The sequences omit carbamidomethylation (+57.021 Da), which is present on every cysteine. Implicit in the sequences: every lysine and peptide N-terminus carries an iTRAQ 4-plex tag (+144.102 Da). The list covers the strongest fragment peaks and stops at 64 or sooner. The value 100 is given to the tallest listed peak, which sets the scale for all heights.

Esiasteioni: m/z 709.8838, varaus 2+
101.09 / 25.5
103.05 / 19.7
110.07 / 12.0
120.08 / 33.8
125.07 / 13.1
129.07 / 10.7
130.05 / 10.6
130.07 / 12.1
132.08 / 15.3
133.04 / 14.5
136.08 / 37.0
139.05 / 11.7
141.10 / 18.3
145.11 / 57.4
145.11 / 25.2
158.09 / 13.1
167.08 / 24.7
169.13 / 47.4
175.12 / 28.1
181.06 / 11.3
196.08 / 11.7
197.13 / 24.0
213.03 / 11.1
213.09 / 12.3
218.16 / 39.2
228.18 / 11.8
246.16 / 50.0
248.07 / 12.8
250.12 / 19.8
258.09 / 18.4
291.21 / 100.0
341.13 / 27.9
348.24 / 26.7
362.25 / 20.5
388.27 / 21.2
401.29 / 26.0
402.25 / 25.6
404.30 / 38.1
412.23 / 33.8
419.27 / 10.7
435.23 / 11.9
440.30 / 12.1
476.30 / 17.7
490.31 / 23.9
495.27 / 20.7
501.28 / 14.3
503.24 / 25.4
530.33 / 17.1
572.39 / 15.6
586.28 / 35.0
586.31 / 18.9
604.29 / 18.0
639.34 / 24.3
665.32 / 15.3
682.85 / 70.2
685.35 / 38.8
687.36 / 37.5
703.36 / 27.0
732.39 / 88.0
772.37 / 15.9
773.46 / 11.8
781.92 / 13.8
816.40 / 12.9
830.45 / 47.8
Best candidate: VPVYETPAGWR
Certainty: probable
Formula: C64[13C]3H99N16[15N]O17
Error: +3.8 ppm
Intensity explained: 13%
Bonds covered: 5 of 10
Identified fragments:
101.09 / 25.5 "?"
103.05 / 19.7 "?"
110.07 / 12.0 "?"
120.08 / 33.8 "?"
125.07 / 13.1 "?"
129.07 / 10.7 "?"
130.05 / 10.6 "?"
130.07 / 12.1 "?"
132.08 / 15.3 "?"
133.04 / 14.5 "?"
136.08 / 37.0 "imm. Y"
139.05 / 11.7 "?"
141.10 / 18.3 "?"
145.11 / 57.4 "tag ion"
145.11 / 25.2 "?"
158.09 / 13.1 "y1-NH3"
167.08 / 24.7 "?"
169.13 / 47.4 "?"
175.12 / 28.1 "y1"
181.06 / 11.3 "?"
196.08 / 11.7 "?"
197.13 / 24.0 "?"
213.03 / 11.1 "?"
213.09 / 12.3 "?"
218.16 / 39.2 "?"
228.18 / 11.8 "?"
246.16 / 50.0 "?"
248.07 / 12.8 "?"
250.12 / 19.8 "?"
258.09 / 18.4 "?"
291.21 / 100.0 "?"
341.13 / 27.9 "?"
348.24 / 26.7 "?"
362.25 / 20.5 "?"
388.27 / 21.2 "?"
401.29 / 26.0 "?"
402.25 / 25.6 "?"
404.30 / 38.1 "?"
412.23 / 33.8 "?"
419.27 / 10.7 "?"
435.23 / 11.9 "?"
440.30 / 12.1 "b3"
476.30 / 17.7 "?"
490.31 / 23.9 "?"
495.27 / 20.7 "?"
501.28 / 14.3 "?"
503.24 / 25.4 "?"
530.33 / 17.1 "?"
572.39 / 15.6 "?"
586.28 / 35.0 "?"
586.31 / 18.9 "y5"
604.29 / 18.0 "?"
639.34 / 24.3 "?"
665.32 / 15.3 "?"
682.85 / 70.2 "?"
685.35 / 38.8 "?"
687.36 / 37.5 "y6"
703.36 / 27.0 "?"
732.39 / 88.0 "?"
772.37 / 15.9 "?"
773.46 / 11.8 "?"
781.92 / 13.8 "?"
816.40 / 12.9 "y7"
830.45 / 47.8 "?"

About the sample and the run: The analysed material came from Homo sapiens. Sample details: material: brain vessel tissue; groups in itraq mix: control and three intracranial aneurysm subgroups (pooled). The proteins underwent trypsin digestion. Precursors were fragmented using HCD; instrument: LTQ Orbitrap.